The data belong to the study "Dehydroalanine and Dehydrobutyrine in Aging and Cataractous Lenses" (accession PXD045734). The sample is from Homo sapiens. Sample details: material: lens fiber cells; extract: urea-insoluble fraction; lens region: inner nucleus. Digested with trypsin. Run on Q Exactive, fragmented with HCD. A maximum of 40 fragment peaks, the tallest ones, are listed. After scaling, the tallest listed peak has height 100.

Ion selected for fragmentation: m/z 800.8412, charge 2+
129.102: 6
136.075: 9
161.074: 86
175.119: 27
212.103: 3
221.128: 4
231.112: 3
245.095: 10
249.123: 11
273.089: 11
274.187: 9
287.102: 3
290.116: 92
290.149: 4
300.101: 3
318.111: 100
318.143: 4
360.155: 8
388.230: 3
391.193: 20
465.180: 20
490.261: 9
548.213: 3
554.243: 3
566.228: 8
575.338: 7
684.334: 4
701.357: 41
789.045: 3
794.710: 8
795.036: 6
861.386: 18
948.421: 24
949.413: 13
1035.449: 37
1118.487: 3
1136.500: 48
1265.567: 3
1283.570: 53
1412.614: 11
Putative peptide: (cam)-MEFTSSC(cam)PNVSER (possible, 60%) or M(cam)EFTSSC(cam)PNVSER (unlikely, 25%) or something else (unlikely, 15%)
Protein match: Beta-crystallin A3 (CRYBA1, P05813)
Location: 46-58
Organism: Homo sapiens
Precursor neutral mass: 1599.668 Da
Assignments, taking the likeliest candidate:
ion	m/z
y1	175.119
y3	391.193
y4	490.261
y6	701.357
y7	861.386
y8	948.421
y9	1035.449
y10	1136.500
y11	1283.570
y12	1412.614
b2	318.111
b3	465.180
b4	566.228
y6-NH3	684.334
y10-H2O	1118.487
y11-H2O	1265.567
b2-H2O	300.101
b4-H2O	548.213
a1	161.074
a2	290.116
internal PN	212.103
internal FT-CO	221.128
internal FT-H2O	231.112
internal FT	249.123